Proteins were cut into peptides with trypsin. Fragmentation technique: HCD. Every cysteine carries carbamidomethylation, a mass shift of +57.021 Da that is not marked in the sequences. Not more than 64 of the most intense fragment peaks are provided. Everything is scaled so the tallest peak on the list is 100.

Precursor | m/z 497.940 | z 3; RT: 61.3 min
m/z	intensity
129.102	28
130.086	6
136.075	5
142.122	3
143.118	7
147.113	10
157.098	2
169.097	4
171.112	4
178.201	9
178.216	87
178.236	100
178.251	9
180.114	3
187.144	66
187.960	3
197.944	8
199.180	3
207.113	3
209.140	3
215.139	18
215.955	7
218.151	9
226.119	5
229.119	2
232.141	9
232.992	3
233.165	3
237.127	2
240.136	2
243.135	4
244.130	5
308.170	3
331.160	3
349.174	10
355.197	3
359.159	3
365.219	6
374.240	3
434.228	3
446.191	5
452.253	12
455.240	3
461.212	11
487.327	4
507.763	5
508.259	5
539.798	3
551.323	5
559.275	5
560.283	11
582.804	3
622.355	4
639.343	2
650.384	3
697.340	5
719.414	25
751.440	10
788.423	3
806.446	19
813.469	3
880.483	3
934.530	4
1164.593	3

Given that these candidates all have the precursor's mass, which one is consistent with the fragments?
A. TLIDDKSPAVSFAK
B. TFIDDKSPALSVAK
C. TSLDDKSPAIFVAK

A, peptide TLIDDKSPAVSFAK.

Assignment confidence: 0.99
Assigned peaks:
mz,ion
129.10,y1-H2O
130.09,y1-NH3
147.11,y1
187.14,a2
215.14,b2
218.15,y2
331.16,internal-DKS
355.20,internal-SPAV
359.16,internal-DDK
365.22,y3
446.19,internal-DDKS
452.25,y4
551.32,y5
582.80,y11²⁺
622.36,y6
639.34,y12²⁺
719.41,y7
788.42,y8-H2O
806.45,y8
934.53,y9
1164.59,y11